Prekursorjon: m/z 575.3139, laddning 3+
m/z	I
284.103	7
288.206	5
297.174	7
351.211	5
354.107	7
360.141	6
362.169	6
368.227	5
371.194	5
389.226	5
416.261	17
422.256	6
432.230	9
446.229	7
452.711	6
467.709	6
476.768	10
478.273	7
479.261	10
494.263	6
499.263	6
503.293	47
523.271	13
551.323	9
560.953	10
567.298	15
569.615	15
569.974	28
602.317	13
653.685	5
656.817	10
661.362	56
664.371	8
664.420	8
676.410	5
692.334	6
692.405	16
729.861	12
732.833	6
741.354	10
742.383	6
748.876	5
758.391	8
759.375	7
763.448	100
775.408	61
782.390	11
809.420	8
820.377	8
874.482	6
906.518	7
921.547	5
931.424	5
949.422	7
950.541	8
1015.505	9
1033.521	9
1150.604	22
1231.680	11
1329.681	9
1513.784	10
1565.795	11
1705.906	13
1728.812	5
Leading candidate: VLAHGTIAWNSASQLR (high, 99%)
Elemental formula: C76H122N24O22 | Calculated monoisotopic mass: 1722.9166 Da | Precursor error: +1.9 ppm | Explained intensity: 47% | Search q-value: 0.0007 | Neutral mass: 1722.920 Da
Ions assigned: 763.448 b8; 775.408 y7; 661.362 y6; 503.293 y4; 1150.604 b11; 416.261 y3; 692.405 b7; 567.298 b11-NH3++; 602.317 b12-H2O++; 1015.505 y9-NH3; 758.391 y7-NH3; 478.273 b5; 288.206 y2

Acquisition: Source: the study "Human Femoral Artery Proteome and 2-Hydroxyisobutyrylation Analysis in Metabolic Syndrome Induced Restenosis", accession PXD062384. Biological source: Homo sapiens. The proteins had been digested by trypsin. MS instrument: timsTOF Pro. Fragment m/z values are singly charged equivalents where a charge could be assigned, and as recorded otherwise.